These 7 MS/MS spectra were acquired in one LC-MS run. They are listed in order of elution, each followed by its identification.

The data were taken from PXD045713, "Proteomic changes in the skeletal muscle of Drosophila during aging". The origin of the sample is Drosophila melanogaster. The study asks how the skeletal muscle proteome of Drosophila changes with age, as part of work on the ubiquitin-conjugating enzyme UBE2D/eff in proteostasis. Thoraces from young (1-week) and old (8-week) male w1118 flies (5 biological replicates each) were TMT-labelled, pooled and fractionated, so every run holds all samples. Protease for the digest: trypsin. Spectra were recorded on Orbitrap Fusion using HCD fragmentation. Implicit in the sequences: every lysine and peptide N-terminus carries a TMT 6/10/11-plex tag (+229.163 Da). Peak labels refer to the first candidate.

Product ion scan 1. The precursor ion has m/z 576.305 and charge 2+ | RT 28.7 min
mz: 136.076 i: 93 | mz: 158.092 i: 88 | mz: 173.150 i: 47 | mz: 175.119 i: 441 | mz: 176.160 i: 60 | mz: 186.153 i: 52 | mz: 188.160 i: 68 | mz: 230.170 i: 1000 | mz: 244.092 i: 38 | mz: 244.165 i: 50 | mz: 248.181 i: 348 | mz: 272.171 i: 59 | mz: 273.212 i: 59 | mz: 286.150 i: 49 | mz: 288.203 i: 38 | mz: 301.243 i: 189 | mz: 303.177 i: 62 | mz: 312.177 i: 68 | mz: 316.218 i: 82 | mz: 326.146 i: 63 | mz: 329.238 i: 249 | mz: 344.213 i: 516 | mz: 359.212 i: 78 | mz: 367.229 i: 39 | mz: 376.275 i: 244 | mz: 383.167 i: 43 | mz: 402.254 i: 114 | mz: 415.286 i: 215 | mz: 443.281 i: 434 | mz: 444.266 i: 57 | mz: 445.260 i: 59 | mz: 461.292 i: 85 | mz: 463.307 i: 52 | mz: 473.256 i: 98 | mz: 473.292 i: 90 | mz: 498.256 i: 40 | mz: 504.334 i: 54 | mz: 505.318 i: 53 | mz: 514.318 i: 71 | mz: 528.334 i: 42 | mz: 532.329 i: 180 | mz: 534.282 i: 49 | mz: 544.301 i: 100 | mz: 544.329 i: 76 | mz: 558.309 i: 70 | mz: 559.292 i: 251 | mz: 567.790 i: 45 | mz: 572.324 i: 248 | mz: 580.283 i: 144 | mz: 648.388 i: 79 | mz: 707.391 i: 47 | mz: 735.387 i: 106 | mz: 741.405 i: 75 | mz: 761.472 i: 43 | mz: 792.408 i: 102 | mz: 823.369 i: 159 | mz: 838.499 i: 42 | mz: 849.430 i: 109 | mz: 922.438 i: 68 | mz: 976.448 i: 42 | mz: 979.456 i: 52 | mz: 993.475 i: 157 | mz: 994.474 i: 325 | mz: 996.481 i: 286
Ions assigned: 175.119: y1+ +R, 303.177: y2+ +Q, 580.283: y5+ +YGG, 823.369: y7+ +NE, 329.238: b1+ +V, 443.281: b2+ +N, 572.324: b3+ +E, 735.387: b4+ +Y, 792.408: b5+ +G, 849.430: b6+ +G, 158.092: y1-NH3+, 286.150: y2-NH3+, 301.243: a1+, 415.286: a2+, 544.329: a3+, 707.391: a4+, 567.790: parent-NH3++, 136.076: immonium Y, 230.170: cleaved tag
Best match: VNEYGGQR
Reliability: 99%
Also possible: -
Organism: Drosophila melanogaster; Order not shown by the fragments: none

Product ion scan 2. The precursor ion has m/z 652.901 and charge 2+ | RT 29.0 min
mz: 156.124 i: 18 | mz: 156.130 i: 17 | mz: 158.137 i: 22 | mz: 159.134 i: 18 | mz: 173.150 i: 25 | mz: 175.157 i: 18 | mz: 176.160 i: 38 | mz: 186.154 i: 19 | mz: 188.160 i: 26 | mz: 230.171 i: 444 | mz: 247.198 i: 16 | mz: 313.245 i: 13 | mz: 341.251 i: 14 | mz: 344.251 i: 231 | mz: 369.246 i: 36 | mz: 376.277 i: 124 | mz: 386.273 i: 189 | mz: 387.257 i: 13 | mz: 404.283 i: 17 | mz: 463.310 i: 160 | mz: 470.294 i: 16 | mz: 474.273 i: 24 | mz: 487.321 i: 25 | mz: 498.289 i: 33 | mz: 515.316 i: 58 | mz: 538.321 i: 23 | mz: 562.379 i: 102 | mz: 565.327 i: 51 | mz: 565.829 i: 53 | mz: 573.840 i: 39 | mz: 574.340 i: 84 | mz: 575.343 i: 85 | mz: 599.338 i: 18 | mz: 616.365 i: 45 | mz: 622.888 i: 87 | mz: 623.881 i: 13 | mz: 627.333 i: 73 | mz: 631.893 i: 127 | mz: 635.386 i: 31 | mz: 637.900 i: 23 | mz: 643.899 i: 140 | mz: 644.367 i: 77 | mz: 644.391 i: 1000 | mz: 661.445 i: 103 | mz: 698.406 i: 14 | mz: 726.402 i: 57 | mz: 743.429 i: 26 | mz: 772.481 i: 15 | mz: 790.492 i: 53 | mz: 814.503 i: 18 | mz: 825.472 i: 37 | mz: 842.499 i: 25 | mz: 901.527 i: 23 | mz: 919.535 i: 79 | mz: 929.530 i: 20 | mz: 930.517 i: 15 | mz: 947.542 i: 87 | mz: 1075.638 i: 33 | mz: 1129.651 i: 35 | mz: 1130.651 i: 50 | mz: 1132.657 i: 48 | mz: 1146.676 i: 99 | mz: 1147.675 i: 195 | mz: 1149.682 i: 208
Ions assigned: 376.277: y1+ +K, 463.310: y2+ +S, 562.379: y3+ +V, 661.445: y4+ +V, 790.492: y5+ +E, 919.535: y6+ +E, 386.273: b1+ +R, 515.316: b2+ +E, 743.429: b4+ +EV, 842.499: b5+ +V, 929.530: b6+ +S, 772.481: y5-H2O+, 901.527: y6-H2O+, 498.289: b2-NH3+, 627.333: b3-NH3+, 726.402: b4-NH3+, 825.472: b5-NH3+, 487.321: a2+, 616.365: a3+, 814.503: a5+, 643.899: parent-H2O++, 644.391: parent-NH3++, 230.171: cleaved tag
Best match: REEVVSK
Reliability: 99%
Also possible: -
Organism: Drosophila melanogaster; Order not shown by the fragments: none

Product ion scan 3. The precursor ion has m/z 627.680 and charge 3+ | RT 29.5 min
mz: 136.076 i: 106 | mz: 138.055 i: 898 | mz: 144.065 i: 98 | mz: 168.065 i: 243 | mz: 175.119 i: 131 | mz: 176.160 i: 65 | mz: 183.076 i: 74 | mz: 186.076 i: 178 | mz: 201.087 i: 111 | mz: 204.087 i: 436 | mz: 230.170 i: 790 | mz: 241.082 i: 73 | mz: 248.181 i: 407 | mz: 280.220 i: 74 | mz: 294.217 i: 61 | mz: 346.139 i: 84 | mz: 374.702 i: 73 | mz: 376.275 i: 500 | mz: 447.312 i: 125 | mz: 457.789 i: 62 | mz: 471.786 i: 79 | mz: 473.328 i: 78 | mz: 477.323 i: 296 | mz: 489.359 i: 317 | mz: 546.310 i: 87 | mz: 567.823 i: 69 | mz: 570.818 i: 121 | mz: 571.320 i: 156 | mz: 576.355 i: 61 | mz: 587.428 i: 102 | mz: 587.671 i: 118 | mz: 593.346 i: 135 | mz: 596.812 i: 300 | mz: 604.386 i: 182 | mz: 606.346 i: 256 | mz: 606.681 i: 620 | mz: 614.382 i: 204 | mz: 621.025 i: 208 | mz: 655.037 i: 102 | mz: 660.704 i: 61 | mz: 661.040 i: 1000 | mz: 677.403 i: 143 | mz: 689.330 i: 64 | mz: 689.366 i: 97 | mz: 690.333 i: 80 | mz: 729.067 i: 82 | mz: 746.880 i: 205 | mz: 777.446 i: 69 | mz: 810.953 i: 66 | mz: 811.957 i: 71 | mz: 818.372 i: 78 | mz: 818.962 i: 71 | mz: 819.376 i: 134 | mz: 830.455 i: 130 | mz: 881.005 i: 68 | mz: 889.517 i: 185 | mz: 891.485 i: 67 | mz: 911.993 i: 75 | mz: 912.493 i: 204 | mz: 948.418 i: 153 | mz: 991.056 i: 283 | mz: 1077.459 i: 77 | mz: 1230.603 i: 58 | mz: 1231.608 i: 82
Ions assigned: 376.275: y1+ +K, 447.312: y2+ +A, 576.355: y3+ +E, 677.403: y4+ +T, 587.428: b1+ +K, 294.217: b1++, 471.786: b4++ +PEE, 1230.603: y9-CH4SO+, 606.346: parent-CH4SO+++, 230.170: cleaved tag, 1231.608: y9-CH4SO+ M+1
Best match: KPEEM[+15.9949]DTEAK
Reliability: 90%
Also possible: -
Organism: Drosophila melanogaster; Order not shown by the fragments: P2-E4, M5-D6

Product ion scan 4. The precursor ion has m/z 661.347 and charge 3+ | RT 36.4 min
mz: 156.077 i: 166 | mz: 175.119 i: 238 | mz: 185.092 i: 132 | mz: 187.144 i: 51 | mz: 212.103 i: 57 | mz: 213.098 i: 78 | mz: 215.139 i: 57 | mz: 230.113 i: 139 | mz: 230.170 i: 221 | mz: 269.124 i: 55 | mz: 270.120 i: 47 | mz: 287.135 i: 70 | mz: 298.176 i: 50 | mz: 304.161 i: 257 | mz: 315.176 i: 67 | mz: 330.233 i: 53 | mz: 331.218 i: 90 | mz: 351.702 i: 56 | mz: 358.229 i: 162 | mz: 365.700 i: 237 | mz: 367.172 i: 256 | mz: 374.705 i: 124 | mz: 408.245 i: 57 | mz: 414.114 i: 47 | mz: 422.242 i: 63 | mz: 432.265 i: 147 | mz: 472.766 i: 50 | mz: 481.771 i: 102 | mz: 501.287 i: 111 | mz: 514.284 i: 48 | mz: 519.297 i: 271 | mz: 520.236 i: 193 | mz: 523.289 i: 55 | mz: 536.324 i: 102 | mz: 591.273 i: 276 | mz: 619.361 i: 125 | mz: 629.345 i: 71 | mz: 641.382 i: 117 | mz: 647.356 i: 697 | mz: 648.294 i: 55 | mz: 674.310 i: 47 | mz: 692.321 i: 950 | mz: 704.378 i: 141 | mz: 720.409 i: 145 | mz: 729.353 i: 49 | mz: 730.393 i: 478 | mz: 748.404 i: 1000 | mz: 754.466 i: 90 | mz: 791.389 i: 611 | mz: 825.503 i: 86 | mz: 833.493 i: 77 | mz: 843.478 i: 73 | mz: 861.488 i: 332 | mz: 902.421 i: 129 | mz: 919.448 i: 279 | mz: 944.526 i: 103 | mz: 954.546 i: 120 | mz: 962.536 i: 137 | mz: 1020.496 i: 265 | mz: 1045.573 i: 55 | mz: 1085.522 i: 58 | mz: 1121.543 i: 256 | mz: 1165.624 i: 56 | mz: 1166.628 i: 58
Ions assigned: 175.119: y1+ +R, 304.161: y2+ +E, 520.236: y4+ +SE, 591.273: y5+ +A, 692.321: y6+ +T, 791.389: y7+ +V, 919.448: y8+ +Q, 1020.496: y9+ +T, 1121.543: y10+ +T, 331.218: b1+ +T, 432.265: b2+ +T, 519.297: b3+ +S, 647.356: b4+ +Q, 748.404: b5+ +T, 861.488: b6+ +L, 962.536: b7+ +T, 287.135: y2-NH3+, 674.310: y6-H2O+, 902.421: y8-NH3+, 501.287: b3-H2O+, 629.345: b4-H2O+, 730.393: b5-H2O+, 843.478: b6-H2O+, 944.526: b7-H2O+, 1045.573: b8-H2O+, 619.361: a4+, 720.409: a5+, 833.493: a6+, 187.144: int. TL-CO, 212.103: int. QT-H2O, 215.139: int. TL, 230.113: int. QT, 230.170: cleaved tag
Best match: TTSQTLTTQVTASEER
Reliability: 99%
Also possible: -
Organism: Drosophila melanogaster; Order not shown by the fragments: S13-E14

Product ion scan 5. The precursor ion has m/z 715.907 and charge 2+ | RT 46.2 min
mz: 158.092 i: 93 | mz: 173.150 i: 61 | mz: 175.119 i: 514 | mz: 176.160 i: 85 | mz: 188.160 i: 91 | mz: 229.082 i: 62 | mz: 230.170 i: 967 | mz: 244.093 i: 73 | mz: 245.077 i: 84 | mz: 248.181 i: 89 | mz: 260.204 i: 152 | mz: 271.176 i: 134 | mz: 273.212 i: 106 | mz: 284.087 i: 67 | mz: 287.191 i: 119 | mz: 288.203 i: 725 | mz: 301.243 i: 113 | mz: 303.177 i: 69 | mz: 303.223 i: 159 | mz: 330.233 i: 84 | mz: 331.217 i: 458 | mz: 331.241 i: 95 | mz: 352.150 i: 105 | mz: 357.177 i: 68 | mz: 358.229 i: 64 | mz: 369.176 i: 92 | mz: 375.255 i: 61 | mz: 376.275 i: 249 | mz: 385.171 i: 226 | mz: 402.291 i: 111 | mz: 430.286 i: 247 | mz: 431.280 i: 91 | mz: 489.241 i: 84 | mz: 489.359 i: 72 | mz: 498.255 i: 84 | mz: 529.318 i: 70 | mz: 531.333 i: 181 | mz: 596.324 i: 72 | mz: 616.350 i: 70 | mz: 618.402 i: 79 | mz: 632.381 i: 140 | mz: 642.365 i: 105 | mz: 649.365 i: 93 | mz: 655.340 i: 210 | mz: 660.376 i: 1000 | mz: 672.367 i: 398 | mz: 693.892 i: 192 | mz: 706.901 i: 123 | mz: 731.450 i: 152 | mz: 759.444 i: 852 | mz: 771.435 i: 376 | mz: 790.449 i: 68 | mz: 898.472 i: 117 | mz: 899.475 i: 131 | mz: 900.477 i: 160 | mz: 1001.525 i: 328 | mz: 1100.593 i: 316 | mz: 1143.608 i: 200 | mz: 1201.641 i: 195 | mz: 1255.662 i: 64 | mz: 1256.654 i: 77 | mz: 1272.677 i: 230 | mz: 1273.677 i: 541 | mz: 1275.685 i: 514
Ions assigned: 175.119: y1+ +R, 288.203: y2+ +I, 672.367: y6+, 771.435: y7+ +V, 900.477: y8+ +E, 1001.525: y9+ +T, 1100.593: y10+ +V, 331.217: b1+ +T, 430.286: b2+ +V, 531.333: b3+ +T, 660.376: b4+ +E, 759.444: b5+ +V, 1143.608: b9+, 158.092: y1-NH3+, 271.176: y2-NH3+, 655.340: y6-NH3+, 642.365: b4-H2O+, 303.223: a1+, 402.291: a2+, 632.381: a4+, 731.450: a5+, 706.901: parent-H2O++, 385.171: int. PTGE, 498.255: int. PTGEI, 230.170: cleaved tag
Best match: TVTEVPTGEIR
Reliability: 99%
Also possible: -
Organism: Drosophila melanogaster; Order not shown by the fragments: P6-E9

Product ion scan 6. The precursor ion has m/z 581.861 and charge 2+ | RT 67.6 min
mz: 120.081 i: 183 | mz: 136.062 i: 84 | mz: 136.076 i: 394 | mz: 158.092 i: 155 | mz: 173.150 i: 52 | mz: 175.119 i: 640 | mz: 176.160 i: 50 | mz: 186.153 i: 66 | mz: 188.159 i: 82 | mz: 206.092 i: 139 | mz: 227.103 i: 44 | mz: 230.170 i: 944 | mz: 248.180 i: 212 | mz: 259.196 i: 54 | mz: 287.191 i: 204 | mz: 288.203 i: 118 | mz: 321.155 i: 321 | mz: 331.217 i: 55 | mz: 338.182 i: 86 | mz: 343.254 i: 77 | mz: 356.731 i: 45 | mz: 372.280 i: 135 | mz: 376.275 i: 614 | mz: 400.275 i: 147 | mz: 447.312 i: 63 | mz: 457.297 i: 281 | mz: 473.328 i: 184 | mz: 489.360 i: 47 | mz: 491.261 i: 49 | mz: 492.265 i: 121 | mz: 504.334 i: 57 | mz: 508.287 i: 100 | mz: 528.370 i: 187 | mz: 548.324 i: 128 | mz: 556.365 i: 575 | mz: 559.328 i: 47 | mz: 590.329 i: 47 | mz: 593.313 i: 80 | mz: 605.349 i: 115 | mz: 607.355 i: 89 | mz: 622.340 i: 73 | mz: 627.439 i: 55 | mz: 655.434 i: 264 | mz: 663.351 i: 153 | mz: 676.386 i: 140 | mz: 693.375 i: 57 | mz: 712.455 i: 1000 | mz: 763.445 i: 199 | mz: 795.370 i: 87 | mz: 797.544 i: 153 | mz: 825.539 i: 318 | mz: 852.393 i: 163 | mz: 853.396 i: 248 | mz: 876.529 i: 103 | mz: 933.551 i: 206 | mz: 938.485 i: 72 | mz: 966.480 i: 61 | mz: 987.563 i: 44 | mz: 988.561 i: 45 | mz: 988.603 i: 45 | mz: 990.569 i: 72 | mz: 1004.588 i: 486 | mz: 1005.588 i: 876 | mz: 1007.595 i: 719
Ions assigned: 175.119: y1+ +R, 338.182: y2+ +Y, 508.287: y4+ +GI, 607.355: y5+ +V, 763.445: y7+ +GV, 876.529: y8+ +L, 287.191: b1+ +G, 400.275: b2+ +L, 457.297: b3+ +G, 556.365: b4+ +V, 655.434: b5+ +V, 712.455: b6+ +G, 825.539: b7+ +I, 988.603: b8+ +Y, 158.092: y1-NH3+, 321.155: y2-NH3+, 491.261: y4-NH3+, 590.329: y5-NH3+, 259.196: a1+, 372.280: a2+, 528.370: a4+, 627.439: a5+, 797.544: a7+, 136.076: immonium Y, 230.170: cleaved tag
Best match: GLGVVGIYR
Reliability: 99%
Also possible: -
Order not shown by the fragments: none

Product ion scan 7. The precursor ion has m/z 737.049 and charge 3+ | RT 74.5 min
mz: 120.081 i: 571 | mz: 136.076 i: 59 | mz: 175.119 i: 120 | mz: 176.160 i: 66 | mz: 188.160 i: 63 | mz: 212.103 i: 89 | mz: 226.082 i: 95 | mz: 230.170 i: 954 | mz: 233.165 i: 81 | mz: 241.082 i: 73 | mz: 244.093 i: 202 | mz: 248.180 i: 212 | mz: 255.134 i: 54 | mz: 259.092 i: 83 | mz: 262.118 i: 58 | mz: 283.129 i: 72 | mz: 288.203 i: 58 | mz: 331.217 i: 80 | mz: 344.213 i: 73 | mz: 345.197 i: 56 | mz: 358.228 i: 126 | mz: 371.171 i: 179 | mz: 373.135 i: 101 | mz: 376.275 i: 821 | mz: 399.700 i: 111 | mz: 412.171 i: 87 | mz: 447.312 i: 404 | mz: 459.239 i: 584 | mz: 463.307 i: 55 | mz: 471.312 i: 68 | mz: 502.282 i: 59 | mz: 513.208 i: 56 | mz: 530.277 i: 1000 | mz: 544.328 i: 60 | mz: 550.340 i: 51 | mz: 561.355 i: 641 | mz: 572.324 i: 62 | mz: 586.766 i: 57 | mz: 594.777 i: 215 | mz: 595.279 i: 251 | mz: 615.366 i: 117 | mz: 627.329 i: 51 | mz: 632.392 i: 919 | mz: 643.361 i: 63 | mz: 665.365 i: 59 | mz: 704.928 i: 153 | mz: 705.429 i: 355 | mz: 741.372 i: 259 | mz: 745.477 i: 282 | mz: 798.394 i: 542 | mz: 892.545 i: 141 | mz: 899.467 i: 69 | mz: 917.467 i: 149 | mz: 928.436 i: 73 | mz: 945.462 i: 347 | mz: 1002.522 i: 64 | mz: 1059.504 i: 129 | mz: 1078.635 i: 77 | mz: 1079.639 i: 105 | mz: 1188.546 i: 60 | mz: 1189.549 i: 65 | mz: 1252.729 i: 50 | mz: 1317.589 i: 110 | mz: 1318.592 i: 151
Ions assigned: 376.275: y1+ +K, 447.312: y2+ +A, 561.355: y3+ +N, 632.392: y4+ +A, 745.477: y5+ +I, 892.545: y6+ +F, 344.213: b1+ +N, 459.239: b2+ +D, 530.277: b3+ +A, 627.329: b4+ +P, 741.372: b5+ +N, 798.394: b6+ +G, 945.462: b7+ +F, 1059.504: b8+ +N, 1188.546: b9+ +E, 1317.589: b10+ +E, 544.328: y3-NH3+, 615.366: y4-NH3+, 928.436: b7-NH3+, 502.282: a3+, 917.467: a7+, 212.103: int. PN, 226.082: int. NE-H2O, 241.082: int. EE-H2O, 244.093: int. NE, 259.092: int. EE, 262.118: int. FN, 373.135: int. NEE, 120.081: immonium F, 230.170: cleaved tag, 1189.549: b9+ M+1, 1318.592: b10+ M+1
Best match: NDAPNGFNEEFIANAK
Reliability: 99%
Also possible: -
Order not shown by the fragments: none